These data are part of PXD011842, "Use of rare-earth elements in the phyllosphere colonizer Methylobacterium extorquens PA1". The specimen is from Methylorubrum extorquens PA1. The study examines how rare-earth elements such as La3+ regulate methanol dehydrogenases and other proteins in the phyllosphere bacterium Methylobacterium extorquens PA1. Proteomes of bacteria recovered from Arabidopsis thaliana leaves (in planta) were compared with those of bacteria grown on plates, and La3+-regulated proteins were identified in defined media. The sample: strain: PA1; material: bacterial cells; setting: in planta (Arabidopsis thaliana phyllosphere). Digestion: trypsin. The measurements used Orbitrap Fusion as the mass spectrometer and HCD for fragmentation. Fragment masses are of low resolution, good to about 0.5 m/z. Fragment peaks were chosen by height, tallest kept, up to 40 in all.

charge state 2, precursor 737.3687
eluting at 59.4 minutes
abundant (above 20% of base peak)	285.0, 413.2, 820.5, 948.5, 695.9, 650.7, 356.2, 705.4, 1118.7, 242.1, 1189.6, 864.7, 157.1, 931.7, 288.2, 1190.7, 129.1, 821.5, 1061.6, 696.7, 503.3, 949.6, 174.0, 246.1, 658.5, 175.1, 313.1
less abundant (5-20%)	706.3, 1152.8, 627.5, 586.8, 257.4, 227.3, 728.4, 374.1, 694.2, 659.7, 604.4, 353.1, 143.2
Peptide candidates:
1) [+43.0058]-LQAGLQDTTEQAR, 0.90
Modified residues: carbamylation on the N-terminus | Chemical formula: C59H100N20O24 | Error: +0.6 ppm | Share of listed intensity explained: 62% | Bonds covered: 11 of 12 | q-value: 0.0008 | Neutral mass: 1472.723 Da
Explained peaks: 246.1 [y2] | 374.1 [y3] | 503.3 [y4] | 604.4 [y5] | 705.4 [y6] | 353.1 [y6++] | 820.5 [y7] | 948.5 [y8] | 1061.6 [y9] | 1118.7 [y10] | 1189.6 [y11] | 157.1 [b1] | 285.0 [b2] | 356.2 [b3] | 413.2 [b4] | 129.1 [a1] | 728.4 [prec-H2O++] | 706.3 [y6 isotope] | 821.5 [y7 isotope] | 949.6 [y8 isotope] | 1190.7 [y11 isotope]